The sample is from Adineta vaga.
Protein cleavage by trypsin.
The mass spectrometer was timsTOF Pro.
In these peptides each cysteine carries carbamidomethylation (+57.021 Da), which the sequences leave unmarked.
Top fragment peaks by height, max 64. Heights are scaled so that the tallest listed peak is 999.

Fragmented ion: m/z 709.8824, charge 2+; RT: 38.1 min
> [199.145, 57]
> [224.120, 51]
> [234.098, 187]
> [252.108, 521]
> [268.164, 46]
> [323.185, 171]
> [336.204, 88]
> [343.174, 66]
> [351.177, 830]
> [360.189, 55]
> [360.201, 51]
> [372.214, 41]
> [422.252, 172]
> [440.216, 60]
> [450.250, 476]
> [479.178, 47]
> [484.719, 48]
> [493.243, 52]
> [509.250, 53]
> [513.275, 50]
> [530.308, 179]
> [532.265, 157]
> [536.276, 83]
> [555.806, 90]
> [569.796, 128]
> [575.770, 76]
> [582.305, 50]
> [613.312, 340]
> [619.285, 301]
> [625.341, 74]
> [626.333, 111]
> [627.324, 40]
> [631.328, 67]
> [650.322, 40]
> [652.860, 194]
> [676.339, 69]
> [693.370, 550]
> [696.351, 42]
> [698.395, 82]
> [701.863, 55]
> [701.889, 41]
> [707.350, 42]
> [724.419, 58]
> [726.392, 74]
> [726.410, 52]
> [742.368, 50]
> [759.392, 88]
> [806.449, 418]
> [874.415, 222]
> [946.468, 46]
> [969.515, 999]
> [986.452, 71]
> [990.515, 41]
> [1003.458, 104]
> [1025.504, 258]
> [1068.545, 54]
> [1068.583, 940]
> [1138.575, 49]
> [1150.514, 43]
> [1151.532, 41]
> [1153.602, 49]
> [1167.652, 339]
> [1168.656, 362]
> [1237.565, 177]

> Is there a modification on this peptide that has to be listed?
No modification to report.

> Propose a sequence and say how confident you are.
{"GGHVVYIYGIGQR": "99%"}

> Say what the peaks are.
199.145 (int. VV), 234.098 (b3-H2O), 252.108 (b3), 323.185 (a4), 336.204 (int. HVV), 343.174 (y3-NH3), 351.177 (b4), 360.201 (y3), 422.252 (a5), 440.216 (int. YIY), 450.250 (b5), 513.275 (y5-NH3), 530.308 (y5), 613.312 (b6), 652.860 (y11++), 676.339 (y6-NH3), 693.370 (y6), 698.395 (a7), 726.392 (b7), 806.449 (y7), 946.468 (b9), 969.515 (y8), 1068.583 (y9), 1167.652 (y10), 1168.656 (y10 13C)

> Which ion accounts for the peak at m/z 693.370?
mz=693.370; ion=y6; description=the last 6 residues (YGIGQR), charge 1+

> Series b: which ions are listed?
b3, b4, b5, b6, b7 and b9.

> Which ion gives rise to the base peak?
The annotation at m/z 969.515 is y8, which stands for the last 8 residues (YIYGIGQR), charge 1+.

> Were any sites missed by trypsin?
Missed cleavages: none.